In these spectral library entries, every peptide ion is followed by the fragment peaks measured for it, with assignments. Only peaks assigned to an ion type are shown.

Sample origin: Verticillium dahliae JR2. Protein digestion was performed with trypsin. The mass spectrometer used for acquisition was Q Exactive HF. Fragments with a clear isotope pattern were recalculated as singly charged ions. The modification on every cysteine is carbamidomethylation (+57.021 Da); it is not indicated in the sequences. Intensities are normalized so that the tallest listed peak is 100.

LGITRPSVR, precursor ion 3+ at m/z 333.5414
70.066 = 4% [imm(P)], 72.082 = 3% [imm(V)], 86.097 = 47% [imm(L/I)], 143.118 = 13% [a(2)], 158.093 = 1% [y(1)-NH3], 171.113 = 3% [b(2)]
175.119 = 10% [y(1)], 428.261 = 2% [internal GITR], 434.262 = 2% [y(8)-H2O^2+], 434.758 = 2% [y(8)-NH3^2+], 458.273 = 12% [y(4)], 597.348 = 2% [y(5)-NH3]
698.397 = 11% [y(6)-NH3], 715.420 = 9% [y(6)], 828.506 = 18% [y(7)], 885.528 = 100% [y(8)]
Estimated confidence: 99%

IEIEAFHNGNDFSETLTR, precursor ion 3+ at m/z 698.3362
175.120 = 19% [y(1)], 203.104 = 4% [internal ET-CO], 215.139 = 97% [a(2)], 231.097 = 4% [internal ET], 243.135 = 100% [b(2)], 252.109 = 6% [internal HN]
257.140 = 4% [internal FH-CO], 259.140 = 4% [y(2)-NH3], 276.167 = 9% [y(2)], 285.136 = 10% [internal FH], 314.171 = 18% [internal IEA], 356.171 = 5% [internal AFH]
371.239 = 4% [y(3)-H2O], 389.250 = 4% [y(3)], 470.212 = 3% [internal AFHN], 490.300 = 34% [y(4)], 619.343 = 18% [y(5)], 689.349 = 2% [y(6)-NH3]
706.373 = 60% [y(6)], 760.845 = 2% [y(13)-NH3^2+], 769.366 = 8% [y(13)^2+], 853.436 = 34% [y(7)], 925.941 = 28% [y(16)^2+], 968.468 = 15% [y(8)]
981.959 = 5% [y(17)-NH3^2+], 1082.507 = 15% [y(9)], 1121.511 = 4% [y(10)-H2O], 1139.533 = 54% [y(10)], 1236.540 = 11% [y(11)-NH3], 1253.571 = 65% [y(11)]
1373.607 = 20% [y(12)-NH3], 1390.633 = 100% [y(12)], 1537.702 = 4% [y(13)], 1608.739 = 20% [y(14)], 1719.771 = 29% [y(15)-H2O], 1737.781 = 30% [y(15)]
1833.839 = 23% [y(16)-NH3], 1979.901 = 32% [y(17)]
Estimated confidence: 99%

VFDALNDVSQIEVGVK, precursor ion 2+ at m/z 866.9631
147.112 = 14% [y(1)], 219.149 = 23% [a(2)], 303.200 = 17% [y(3)], 362.171 = 100% [b(3)], 402.269 = 14% [y(4)], 433.206 = 16% [b(4)]
859.487 = 85% [y(8)], 1073.585 = 27% [y(10)], 1187.617 = 95% [y(11)]
Estimated confidence: 99%

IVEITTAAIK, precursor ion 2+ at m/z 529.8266
74.061 = 2% [imm(T)], 84.045 = 3% [imm(E-H2O)], 84.081 = 10% [imm(K-NH3)], 86.097 = 96% [imm(L/I)], 102.055 = 4% [imm(E)], 129.102 = 23% [y(1)-H2O]
130.087 = 7% [y(1)-NH3], 147.113 = 21% [y(1)], 173.091 = 2% [internal TA], 185.165 = 100% [a(2)], 187.144 = 3% [internal IT-CO], 197.129 = 3% [internal IT-H2O]
201.123 = 12% [internal VE-CO], 203.102 = 2% [internal TT], 213.160 = 40% [b(2)], 215.140 = 8% [internal IT], 229.117 = 9% [internal VE], 243.135 = 3% [internal EI]
244.130 = 3% [internal TAA], 260.197 = 9% [y(2)], 331.234 = 12% [y(3)], 342.202 = 13% [b(3)], 344.180 = 2% [internal EIT], 345.177 = 10% [internal TTAA]
402.270 = 7% [y(4)], 503.320 = 8% [y(5)], 604.366 = 26% [y(6)], 717.454 = 15% [y(7)], 828.485 = 4% [y(8)-H2O], 846.495 = 55% [y(8)]
945.552 = 7% [y(9)]
Estimated confidence: 99%

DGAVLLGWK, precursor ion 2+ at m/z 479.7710
72.082 = 37% [imm(V)], 84.081 = 14% [imm(K-NH3)], 86.097 = 33% [imm(L/I)], 88.040 = 11% [a(1)], 129.103 = 17% [y(1)-H2O], 130.087 = 11% [y(1)-NH3]
143.119 = 10% [internal AV-CO], 145.061 = 19% [a(2)], 147.113 = 26% [y(1)], 159.092 = 21% [imm(W)], 171.113 = 7% [internal AV], 173.056 = 100% [b(2)]
185.166 = 7% [internal VL-CO], 199.180 = 4% [internal LL-CO], 213.161 = 4% [internal VL], 216.098 = 9% [a(3)], 227.176 = 4% [internal LL], 228.134 = 9% [internal GAV]
244.092 = 84% [b(3)], 284.198 = 11% [internal AVL], 315.169 = 6% [a(4)], 325.152 = 3% [b(4)-H2O], 333.193 = 20% [y(2)], 341.217 = 2% [internal GAVL]
343.163 = 11% [b(4)], 390.214 = 56% [y(3)], 470.278 = 4% [internal LLGW], 503.299 = 57% [y(4)], 616.382 = 80% [y(5)], 715.452 = 45% [y(6)]
786.490 = 8% [y(7)]
Estimated confidence: 99%

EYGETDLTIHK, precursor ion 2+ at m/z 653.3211
102.055 = 22% [a(1)], 110.072 = 25% [imm(H)], 129.103 = 33% [y(1)-H2O], 130.087 = 12% [y(1)-NH3], 136.076 = 55% [imm(Y)], 147.113 = 19% [y(1)]
159.076 = 8% [internal GE-CO], 187.072 = 46% [internal GE], 217.082 = 3% [internal TD], 221.092 = 6% [internal YG], 251.150 = 8% [internal IH], 265.119 = 100% [a(2)]
266.161 = 31% [y(2)-H2O], 270.108 = 7% [internal GET-H2O], 275.103 = 46% [b(2)-H2O], 284.172 = 70% [y(2)], 288.120 = 7% [internal GET], 293.113 = 9% [b(2)]
332.123 = 6% [b(3)-H2O], 350.134 = 8% [b(3)], 352.199 = 2% [internal TIH], 397.257 = 17% [y(3)], 414.236 = 3% [y(7)^2+], 431.211 = 3% [internal TDLT]
461.168 = 7% [b(4)-H2O], 498.309 = 23% [y(4)], 507.268 = 5% [y(9)^2+], 562.214 = 5% [b(5)-H2O], 611.388 = 27% [y(5)], 726.417 = 26% [y(6)]
809.448 = 6% [y(7)-H2O], 827.464 = 56% [y(7)], 938.492 = 8% [y(8)-H2O], 995.507 = 12% [y(9)-H2O], 1013.526 = 70% [y(9)]
Estimated confidence: 99%